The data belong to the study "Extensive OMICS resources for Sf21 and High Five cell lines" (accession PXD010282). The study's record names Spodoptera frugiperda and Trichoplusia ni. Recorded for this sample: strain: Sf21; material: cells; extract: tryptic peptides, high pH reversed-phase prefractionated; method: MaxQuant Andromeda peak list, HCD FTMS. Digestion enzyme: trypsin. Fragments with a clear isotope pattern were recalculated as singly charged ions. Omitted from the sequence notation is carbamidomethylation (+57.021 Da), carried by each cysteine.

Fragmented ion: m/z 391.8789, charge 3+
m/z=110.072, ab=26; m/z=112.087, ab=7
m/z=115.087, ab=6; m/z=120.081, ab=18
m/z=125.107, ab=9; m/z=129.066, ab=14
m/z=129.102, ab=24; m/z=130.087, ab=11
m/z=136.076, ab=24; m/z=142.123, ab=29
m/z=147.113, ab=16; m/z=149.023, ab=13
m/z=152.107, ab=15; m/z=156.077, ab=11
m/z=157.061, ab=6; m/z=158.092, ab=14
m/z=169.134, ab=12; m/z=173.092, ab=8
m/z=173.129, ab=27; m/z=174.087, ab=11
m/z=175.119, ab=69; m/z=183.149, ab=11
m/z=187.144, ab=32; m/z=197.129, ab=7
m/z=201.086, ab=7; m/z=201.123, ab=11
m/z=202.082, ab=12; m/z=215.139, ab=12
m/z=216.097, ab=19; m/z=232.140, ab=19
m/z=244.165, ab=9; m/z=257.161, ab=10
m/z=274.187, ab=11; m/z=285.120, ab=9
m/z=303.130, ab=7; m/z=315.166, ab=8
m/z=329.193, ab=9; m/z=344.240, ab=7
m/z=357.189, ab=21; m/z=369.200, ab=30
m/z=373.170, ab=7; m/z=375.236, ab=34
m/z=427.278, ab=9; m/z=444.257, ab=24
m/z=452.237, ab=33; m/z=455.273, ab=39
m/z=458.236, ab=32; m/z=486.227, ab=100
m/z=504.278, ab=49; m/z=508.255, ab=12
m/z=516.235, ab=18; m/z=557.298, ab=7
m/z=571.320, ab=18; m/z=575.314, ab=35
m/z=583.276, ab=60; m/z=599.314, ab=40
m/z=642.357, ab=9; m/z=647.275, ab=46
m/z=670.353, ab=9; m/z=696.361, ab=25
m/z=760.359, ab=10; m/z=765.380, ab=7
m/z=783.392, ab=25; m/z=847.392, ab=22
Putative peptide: REAELAETVR [99%]
Modifications: none; Molecular formula: C48H84N16O18; Theoretical neutral mass: 1172.6149 Da; Error: -0.1 ppm; Matched intensity: 37%; Cleavages seen: 7 of 9; Observed mass: 1172.615 Da
Fragment matches:
112.09 → immonium R-NH3
158.09 → y(1)-NH3
175.12 → y(1)
257.16 → y(2)-NH3
274.19 → y(2)
329.19 → a(3)
357.19 → b(3)
375.24 → y(3)
458.24 → a(4)
486.23 → b(4)
504.28 → y(4)
557.30 → y(5)-H2O
571.32 → a(5)
575.31 → y(5)
599.31 → b(5)
642.36 → a(6)
670.35 → b(6)